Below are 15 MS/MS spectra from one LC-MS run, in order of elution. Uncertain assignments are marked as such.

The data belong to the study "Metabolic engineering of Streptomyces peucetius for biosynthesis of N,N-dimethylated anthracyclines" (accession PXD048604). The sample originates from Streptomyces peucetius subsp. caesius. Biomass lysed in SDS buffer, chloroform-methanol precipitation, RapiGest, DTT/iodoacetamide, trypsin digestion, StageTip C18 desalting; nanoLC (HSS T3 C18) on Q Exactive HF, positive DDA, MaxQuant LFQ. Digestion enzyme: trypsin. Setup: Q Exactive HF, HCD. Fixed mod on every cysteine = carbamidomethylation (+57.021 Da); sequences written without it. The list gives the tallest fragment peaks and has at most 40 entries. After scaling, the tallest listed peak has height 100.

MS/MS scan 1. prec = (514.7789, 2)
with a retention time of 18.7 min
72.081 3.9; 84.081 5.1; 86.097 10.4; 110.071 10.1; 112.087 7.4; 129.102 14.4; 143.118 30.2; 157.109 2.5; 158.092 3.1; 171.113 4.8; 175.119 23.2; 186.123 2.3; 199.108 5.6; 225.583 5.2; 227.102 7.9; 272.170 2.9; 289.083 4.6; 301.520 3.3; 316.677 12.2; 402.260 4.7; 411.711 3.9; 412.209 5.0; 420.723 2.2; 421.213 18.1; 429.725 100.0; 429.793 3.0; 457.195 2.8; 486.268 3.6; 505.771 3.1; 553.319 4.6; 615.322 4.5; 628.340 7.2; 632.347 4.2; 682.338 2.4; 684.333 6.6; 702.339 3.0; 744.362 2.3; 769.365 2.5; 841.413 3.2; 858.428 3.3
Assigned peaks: 175.119 -> y1+ | 402.260 -> y3+ | 632.347 -> y5+ | 316.677 -> y5++ | 429.725 -> y7++ | 486.268 -> y8++ | 171.113 -> b2+ | 157.109 -> y1-H2O+ | 158.092 -> y1-NH3+ | 615.322 -> y5-NH3+ | 744.362 -> y6-NH3+ | 841.413 -> y7-NH3+ | 420.723 -> y7-H2O++ | 421.213 -> y7-NH3++ | 143.118 -> a2+ | 505.771 -> parent-H2O++ | 199.108 -> int. PE-CO | 227.102 -> int. PE | 457.195 -> int. PETE | 684.333 -> int. PETEAR | 86.097 -> L/I immonium | 112.087 -> R-NH3 immonium
Top hit: GIPETEARR (probable)
Monoisotopic mass: 1027.5411 Da; Matched intensity: 75%; Order taken from the database: P3-E4, T5-E6, A7-R8

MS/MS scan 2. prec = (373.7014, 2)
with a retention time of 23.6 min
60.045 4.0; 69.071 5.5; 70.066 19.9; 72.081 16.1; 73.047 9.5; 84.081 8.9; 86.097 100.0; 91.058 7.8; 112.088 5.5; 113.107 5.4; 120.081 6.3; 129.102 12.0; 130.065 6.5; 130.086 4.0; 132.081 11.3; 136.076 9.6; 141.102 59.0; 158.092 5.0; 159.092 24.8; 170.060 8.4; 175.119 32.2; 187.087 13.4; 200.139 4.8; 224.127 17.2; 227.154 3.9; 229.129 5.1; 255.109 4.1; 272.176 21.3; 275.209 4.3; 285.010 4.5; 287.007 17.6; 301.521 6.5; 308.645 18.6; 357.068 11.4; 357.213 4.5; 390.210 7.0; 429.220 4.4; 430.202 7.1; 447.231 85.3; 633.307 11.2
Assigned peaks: 175.119 -> y1+ | 390.210 -> y4+ | 447.231 -> y5+ | 633.307 -> y6+ | 158.092 -> y1-NH3+ | 229.129 -> y2-NH3+ | 429.220 -> y5-H2O+ | 430.202 -> y5-NH3+ | 308.645 -> y6-NH3++ | 272.176 -> a2+ | 60.045 -> S immonium | 86.097 -> L/I immonium | 112.088 -> R-NH3 immonium | 159.092 -> W immonium
Top hit: IWGGSAR (probable)
Monoisotopic mass: 745.3871 Da; Matched intensity: 54%; Order taken from the database: G4-A6

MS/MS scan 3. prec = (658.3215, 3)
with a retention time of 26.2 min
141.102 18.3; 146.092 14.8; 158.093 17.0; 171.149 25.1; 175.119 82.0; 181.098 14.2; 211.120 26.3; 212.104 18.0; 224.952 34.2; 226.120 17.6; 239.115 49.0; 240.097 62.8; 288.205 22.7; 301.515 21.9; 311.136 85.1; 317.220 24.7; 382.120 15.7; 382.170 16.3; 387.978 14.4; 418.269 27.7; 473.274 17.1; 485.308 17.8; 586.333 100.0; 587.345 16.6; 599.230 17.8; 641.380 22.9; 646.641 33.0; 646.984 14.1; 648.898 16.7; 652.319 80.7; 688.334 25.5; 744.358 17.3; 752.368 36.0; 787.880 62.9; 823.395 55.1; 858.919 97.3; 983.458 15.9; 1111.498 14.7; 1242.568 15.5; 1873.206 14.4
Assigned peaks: 175.119 -> y1+ | 586.333 -> y6+ | 688.334 -> y12++ | 752.368 -> y13++ | 787.880 -> y14++ | 823.395 -> y15++ | 858.919 -> y16++ | 158.093 -> y1-NH3+ | 239.115 -> b2-H2O+ | 240.097 -> b2-NH3+ | 311.136 -> b3-NH3+ | 382.170 -> b4-NH3+ | 1111.498 -> b10-NH3+ | 652.319 -> parent-H2O+++ | 226.120 -> int. QP
Top hit: QQAAAQMRDQMQPGTGVR (probable)
Monoisotopic mass: 1971.9367 Da; Matched intensity: 62%; Order taken from the database: M7-Q12, P13-V17

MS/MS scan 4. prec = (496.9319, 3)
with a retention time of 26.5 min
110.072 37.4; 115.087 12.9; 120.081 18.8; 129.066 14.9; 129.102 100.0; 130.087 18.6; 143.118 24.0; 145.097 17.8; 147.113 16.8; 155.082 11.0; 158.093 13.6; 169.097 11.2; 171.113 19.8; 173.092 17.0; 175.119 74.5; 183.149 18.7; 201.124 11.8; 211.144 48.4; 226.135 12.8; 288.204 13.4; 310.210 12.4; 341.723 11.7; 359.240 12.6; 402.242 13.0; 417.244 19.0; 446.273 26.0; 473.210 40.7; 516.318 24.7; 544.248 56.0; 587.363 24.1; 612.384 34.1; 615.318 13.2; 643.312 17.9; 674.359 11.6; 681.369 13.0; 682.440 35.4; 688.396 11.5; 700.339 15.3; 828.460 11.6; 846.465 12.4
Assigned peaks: no ion series assigned
Top hit: no confident match

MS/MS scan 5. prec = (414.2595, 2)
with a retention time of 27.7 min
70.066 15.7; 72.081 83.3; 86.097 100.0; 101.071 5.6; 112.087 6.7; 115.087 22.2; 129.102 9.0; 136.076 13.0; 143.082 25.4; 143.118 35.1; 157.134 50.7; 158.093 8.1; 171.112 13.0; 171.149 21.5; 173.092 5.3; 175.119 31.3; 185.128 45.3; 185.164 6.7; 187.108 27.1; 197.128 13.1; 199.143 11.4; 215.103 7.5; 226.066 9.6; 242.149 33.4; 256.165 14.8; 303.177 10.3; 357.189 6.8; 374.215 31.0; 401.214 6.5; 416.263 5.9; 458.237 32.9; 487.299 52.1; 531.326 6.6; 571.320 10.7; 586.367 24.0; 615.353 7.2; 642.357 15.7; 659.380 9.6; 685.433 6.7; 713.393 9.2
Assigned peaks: 175.119 -> y1+ | 303.177 -> y3+ | 374.215 -> y4+ | 487.299 -> y5+ | 586.367 -> y6+ | 685.433 -> y7+ | 143.082 -> b2+ | 242.149 -> b3+ | 158.093 -> y1-NH3+ | 357.189 -> y4-NH3+ | 115.087 -> a2+ | 143.118 -> int. AV-CO | 157.134 -> int. LA-CO | 171.112 -> int. AV | 171.149 -> int. VV-CO | 185.128 -> int. LA | 199.143 -> int. VV | 72.081 -> V immonium | 86.097 -> L/I immonium | 112.087 -> R-NH3 immonium
Top hit: AAVVLAGAR (secure)
Monoisotopic mass: 826.5025 Da; Matched intensity: 73%; Order taken from the database: G7-A8

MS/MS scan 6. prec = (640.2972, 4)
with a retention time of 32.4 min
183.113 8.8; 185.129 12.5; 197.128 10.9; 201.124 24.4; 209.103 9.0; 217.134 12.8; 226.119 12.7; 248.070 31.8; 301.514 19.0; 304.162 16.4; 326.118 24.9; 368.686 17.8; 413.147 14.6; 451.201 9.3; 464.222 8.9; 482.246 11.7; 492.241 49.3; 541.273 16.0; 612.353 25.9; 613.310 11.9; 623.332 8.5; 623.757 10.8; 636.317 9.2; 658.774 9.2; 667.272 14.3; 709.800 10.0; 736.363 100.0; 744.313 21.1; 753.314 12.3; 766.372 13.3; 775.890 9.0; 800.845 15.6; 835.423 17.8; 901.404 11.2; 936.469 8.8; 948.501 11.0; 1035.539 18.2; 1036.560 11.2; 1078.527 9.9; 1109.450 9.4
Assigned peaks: no ion series assigned
Top hit: unidentified

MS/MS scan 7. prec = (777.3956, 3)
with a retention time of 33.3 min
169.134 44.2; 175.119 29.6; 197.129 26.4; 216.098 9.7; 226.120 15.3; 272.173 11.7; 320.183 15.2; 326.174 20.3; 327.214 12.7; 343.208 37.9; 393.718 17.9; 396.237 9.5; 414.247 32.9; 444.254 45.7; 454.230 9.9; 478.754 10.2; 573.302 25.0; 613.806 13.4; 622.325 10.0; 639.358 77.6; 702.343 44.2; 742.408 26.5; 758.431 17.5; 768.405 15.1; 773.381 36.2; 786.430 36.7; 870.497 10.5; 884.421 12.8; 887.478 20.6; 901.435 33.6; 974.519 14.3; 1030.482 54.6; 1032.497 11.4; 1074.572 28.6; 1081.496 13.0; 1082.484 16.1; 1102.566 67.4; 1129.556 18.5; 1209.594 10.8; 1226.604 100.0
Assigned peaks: no ion series assigned
Top hit: no confident match

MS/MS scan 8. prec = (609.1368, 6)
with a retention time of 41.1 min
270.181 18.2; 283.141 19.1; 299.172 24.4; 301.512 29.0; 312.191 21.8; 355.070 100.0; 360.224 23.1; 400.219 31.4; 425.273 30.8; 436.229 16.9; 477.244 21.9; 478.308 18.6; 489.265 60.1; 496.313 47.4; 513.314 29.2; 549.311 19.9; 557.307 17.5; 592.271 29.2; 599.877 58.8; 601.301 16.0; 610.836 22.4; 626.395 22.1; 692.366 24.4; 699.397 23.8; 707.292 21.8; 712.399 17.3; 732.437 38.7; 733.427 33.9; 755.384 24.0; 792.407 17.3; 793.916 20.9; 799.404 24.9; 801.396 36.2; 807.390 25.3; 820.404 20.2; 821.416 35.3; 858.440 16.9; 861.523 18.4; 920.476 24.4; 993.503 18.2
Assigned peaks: no ion series assigned
Top hit: unassigned

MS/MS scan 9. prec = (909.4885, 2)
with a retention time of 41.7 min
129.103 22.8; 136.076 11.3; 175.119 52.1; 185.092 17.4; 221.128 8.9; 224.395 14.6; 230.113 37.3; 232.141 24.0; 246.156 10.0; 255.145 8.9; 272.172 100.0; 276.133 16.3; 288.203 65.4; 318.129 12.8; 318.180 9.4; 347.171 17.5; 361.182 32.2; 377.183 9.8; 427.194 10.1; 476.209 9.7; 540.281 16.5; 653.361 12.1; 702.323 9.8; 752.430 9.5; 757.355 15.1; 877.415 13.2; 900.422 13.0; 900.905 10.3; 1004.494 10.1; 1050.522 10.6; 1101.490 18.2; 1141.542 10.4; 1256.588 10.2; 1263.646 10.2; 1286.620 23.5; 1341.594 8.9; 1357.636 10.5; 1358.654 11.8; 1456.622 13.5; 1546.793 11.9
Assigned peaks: no ion series assigned
Top hit: no confident match

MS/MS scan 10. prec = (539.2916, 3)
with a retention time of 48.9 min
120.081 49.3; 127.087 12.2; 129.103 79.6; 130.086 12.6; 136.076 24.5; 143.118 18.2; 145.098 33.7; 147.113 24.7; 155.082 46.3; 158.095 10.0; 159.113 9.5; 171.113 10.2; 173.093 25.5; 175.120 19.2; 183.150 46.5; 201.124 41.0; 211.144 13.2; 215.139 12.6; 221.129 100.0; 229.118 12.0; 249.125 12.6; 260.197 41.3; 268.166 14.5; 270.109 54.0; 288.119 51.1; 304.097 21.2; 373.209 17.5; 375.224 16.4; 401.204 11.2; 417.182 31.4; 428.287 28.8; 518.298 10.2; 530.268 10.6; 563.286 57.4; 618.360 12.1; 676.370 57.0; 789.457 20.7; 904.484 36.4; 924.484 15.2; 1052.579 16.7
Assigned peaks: no ion series assigned
Top hit: none found
Seems to contain ions of: ATDILGMDIK/2 at m/z 538.79, with 147.113 -> y1+ | 173.093 -> b2+ | 260.197 -> y2+ | 288.119 -> b3+ | 375.224 -> y3+ | 401.204 -> b4+ | 563.286 -> y5+ | 676.370 -> y6+ | 789.457 -> y7+ | 904.484 -> y8+

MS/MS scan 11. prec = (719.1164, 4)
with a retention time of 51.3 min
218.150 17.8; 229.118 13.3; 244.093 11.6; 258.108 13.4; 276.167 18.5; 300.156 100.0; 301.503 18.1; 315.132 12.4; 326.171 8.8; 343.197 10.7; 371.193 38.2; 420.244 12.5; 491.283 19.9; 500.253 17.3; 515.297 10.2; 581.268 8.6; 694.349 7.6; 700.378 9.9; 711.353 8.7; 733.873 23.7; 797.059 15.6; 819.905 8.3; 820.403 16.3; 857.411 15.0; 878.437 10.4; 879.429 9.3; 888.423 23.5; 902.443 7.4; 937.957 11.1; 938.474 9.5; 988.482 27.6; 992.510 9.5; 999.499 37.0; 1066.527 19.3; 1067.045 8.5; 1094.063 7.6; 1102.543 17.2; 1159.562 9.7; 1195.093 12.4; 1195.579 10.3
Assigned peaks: no ion series assigned
Top hit: unknown

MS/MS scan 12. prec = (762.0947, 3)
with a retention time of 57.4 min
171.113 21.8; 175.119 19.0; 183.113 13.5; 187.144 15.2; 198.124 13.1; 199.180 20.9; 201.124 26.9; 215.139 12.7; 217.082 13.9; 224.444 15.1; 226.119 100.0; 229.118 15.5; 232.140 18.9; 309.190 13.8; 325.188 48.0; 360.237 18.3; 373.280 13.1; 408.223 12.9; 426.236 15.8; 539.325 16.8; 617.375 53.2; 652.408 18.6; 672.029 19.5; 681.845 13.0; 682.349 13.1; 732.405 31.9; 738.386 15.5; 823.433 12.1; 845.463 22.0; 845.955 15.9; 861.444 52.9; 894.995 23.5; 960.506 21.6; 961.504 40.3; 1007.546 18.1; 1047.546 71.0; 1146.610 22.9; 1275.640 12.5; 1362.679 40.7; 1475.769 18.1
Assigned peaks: no ion series assigned
Top hit: unidentified

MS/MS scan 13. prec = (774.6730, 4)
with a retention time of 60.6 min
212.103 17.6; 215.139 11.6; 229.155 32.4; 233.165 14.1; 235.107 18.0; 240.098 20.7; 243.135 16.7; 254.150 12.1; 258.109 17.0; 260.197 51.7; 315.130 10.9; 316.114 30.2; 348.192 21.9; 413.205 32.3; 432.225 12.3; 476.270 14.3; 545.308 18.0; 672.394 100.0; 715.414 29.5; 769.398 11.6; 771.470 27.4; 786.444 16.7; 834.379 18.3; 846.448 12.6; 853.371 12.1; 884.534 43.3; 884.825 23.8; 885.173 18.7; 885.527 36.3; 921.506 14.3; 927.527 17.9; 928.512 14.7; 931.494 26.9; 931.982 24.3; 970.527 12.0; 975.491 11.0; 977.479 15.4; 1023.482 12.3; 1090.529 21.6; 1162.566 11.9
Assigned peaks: no ion series assigned
Top hit: unknown
Seems to contain ions of: MPSAVGYQPNLADEMGLLQER/3 at m/z 773.71, with 545.308 -> y4+ | 715.414 -> y6+ | 834.379 -> b8+ | 846.448 -> y7+ | 975.491 -> y8+

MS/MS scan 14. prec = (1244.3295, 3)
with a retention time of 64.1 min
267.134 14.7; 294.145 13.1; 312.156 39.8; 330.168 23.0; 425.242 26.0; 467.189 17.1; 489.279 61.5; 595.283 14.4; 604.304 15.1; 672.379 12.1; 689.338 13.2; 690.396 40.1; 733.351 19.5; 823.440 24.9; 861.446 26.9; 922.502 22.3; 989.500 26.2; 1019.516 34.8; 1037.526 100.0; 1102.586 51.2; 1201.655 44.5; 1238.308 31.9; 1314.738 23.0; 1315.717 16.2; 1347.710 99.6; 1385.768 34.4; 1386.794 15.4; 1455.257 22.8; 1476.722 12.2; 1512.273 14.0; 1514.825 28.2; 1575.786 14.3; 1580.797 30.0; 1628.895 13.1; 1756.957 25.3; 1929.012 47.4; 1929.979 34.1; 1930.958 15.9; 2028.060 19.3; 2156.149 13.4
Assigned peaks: no ion series assigned
Top hit: no peptide assigned

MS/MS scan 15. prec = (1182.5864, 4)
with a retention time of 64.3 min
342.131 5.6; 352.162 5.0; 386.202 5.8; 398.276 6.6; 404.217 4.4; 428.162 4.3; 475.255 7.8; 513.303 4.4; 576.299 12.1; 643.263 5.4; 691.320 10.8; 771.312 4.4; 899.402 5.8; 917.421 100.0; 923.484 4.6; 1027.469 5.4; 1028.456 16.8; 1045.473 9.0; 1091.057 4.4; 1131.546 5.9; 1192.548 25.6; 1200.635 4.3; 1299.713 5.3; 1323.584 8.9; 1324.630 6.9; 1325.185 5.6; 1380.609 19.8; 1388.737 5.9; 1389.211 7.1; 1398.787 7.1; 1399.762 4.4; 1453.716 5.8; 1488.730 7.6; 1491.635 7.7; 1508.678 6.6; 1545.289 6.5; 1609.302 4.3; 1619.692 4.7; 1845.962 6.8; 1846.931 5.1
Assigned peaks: no ion series assigned
Top hit: not identified